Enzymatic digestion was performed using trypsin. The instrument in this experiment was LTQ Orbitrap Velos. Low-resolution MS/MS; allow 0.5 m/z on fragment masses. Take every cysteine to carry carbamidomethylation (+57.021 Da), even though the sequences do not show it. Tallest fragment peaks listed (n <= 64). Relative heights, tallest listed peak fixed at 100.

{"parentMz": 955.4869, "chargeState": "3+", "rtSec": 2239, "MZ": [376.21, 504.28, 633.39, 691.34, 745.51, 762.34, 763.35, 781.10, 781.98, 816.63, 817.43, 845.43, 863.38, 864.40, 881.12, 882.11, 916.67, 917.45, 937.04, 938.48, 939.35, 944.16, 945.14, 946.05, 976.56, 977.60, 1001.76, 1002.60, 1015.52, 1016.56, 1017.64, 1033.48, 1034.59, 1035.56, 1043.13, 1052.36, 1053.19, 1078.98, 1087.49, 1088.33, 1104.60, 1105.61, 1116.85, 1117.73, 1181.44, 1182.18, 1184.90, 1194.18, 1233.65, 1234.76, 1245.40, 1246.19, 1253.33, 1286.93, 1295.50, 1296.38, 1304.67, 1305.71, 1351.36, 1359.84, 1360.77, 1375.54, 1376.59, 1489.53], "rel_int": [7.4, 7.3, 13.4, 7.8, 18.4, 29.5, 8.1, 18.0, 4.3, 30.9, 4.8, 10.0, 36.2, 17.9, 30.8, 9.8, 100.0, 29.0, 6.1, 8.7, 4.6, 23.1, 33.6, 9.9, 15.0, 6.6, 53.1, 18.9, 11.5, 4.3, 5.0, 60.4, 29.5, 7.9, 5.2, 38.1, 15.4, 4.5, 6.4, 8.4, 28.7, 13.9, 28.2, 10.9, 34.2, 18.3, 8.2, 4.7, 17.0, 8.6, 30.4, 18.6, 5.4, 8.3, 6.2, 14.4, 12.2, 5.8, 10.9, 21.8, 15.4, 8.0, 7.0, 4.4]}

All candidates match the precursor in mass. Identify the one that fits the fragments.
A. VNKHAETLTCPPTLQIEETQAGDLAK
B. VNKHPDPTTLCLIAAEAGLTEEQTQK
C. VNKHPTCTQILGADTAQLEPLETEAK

Answer: B
b and y ions matched in the spectrum: 4 for A, 28 for B and 4 for C.

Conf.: 99%
Peak annotations:
376.21  y3
504.28  y4
633.39  y5
691.34  b6
745.51  b13++
762.34  y6
763.35  y6 isotope
781.10  b14++
816.63  b15++
845.43  y7-H2O
863.38  y7
864.40  y7 isotope
881.12  b16++
916.67  b17++
938.48  y17++
945.14  b18++
976.56  y8
977.60  y8 isotope
1001.76  b19++
1015.52  y9-H2O
1033.48  y9
1034.59  y9 isotope
1043.13  b20-H2O++
1052.36  b20++
1104.60  y10
1105.61  y10 isotope
1116.85  b21++
1181.44  b22++
1233.65  y11
1234.76  y11 isotope
1245.40  b23++
1253.33  y23-H2O++
1295.50  b24++
1304.67  y12
1305.71  y12 isotope
1359.84  b25++
1375.54  y13